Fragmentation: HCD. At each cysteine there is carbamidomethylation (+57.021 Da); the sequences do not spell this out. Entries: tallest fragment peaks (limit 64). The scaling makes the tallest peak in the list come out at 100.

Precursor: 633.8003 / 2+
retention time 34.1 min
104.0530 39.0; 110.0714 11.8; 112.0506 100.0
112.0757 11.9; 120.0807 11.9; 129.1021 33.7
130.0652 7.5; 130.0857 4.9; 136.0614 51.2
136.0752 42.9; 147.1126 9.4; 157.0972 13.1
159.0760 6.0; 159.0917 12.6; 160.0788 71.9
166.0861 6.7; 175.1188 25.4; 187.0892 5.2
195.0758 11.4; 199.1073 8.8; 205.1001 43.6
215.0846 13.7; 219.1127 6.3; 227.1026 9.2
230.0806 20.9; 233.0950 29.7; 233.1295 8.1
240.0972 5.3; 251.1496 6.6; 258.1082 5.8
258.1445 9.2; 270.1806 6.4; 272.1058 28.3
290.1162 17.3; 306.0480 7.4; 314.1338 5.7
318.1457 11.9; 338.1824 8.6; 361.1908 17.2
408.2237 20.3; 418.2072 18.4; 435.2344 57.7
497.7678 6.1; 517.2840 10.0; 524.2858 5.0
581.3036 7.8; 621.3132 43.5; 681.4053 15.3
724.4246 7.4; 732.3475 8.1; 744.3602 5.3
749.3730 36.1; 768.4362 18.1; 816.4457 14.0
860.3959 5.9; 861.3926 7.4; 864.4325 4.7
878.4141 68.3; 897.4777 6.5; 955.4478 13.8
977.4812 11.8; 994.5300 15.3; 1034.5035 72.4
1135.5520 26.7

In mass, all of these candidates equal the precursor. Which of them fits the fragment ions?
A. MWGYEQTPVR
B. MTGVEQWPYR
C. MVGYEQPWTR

Option B. Matched b and y fragment ions: 2 for A, 11 for B and 2 for C.

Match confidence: very strong
Fragment assignments: {"M immonium": 104.0530, "int(GV-CO)": 129.1021, "Y immonium": 136.0752, "int(GV)": 157.0972, "int(TG)": 159.0760, "W immonium": 159.0917, "y1": 175.1188, "a2": 205.1001, "b2-H2O": 215.0846, "b2": 233.0950, "int(EQ-H2O)": 240.0972, "int(EQ)": 258.1082, "int(TGV)": 258.1445, "b3-H2O": 272.1058, "b3": 290.1162, "y2": 338.1824, "y3-NH3": 418.2072, "y3": 435.2344, "y4": 621.3132, "y5-NH3": 732.3475, "y5": 749.3730, "y6-H2O": 860.3959, "y6-NH3": 861.3926, "y6": 878.4141, "y7": 977.4812, "y8": 1034.5035, "y9": 1135.5520}